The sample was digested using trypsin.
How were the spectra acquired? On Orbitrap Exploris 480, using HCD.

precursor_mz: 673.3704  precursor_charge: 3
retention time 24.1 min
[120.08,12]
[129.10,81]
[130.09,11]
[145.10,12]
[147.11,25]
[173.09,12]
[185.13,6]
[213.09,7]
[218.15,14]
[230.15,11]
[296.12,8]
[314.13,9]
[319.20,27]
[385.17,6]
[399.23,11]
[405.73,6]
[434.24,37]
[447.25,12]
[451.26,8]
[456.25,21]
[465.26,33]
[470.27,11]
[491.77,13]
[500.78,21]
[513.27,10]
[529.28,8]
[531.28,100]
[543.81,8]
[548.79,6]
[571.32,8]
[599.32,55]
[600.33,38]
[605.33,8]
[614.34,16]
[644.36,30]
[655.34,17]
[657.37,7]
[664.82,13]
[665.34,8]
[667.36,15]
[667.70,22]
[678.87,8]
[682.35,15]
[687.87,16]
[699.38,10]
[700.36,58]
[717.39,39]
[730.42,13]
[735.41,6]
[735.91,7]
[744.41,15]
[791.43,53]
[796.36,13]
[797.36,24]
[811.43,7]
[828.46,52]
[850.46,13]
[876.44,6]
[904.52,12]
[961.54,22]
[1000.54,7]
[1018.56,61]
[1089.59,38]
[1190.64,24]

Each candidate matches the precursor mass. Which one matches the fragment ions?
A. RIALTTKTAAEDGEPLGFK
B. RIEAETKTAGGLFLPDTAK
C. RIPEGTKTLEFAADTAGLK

B fits best. A count of matched b and y ions gives 1 for A, 24 for B and 2 for C.

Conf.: 99%
Marked peaks: y5 = 531.28 | y1-H2O = 129.10 | y10 = 1018.56 | b6 = 700.36 | b5 = 599.32 | y7 = 791.43 | b7 = 828.46 | y11 = 1089.59 | b8 2+ = 465.26 | y6 = 644.36 | y3 = 319.20 | y1 = 147.11 | y12 = 1190.64 | precursor-NH3 3+ = 667.70 | y9 = 961.54 | b9 2+ = 500.78 | b8-H2O 2+ = 456.25 | b13 2+ = 687.87 | b12 2+ = 614.34 | precursor-H2O 3+ = 667.36 | b14 2+ = 744.41 | b6-H2O = 682.35 | y2 = 218.15 | b9-H2O 2+ = 491.77 | b16 2+ = 850.46 | y8 = 904.52 | immonium F = 120.08 | int(TA-CO) = 145.10 | int(TA) = 173.09 | b3 = 399.23 | y1-NH3 = 130.09 | int(TK) = 230.15 | b4 = 470.27 | y5-H2O = 513.27 | int(PDT) = 314.13 | b10 2+ = 529.28 | b12-H2O 2+ = 605.33 | int(PDT-H2O) = 296.12 | b13-H2O 2+ = 678.87 | a5 = 571.32 | int(PD) = 213.09 | b9 = 1000.54 | b14-H2O 2+ isotope = 735.91 | b7-NH3 = 811.43 | int(PDTA) = 385.17 | b14-H2O 2+ = 735.41 | b7-H2O 2+ = 405.73 | b11-H2O 2+ = 548.79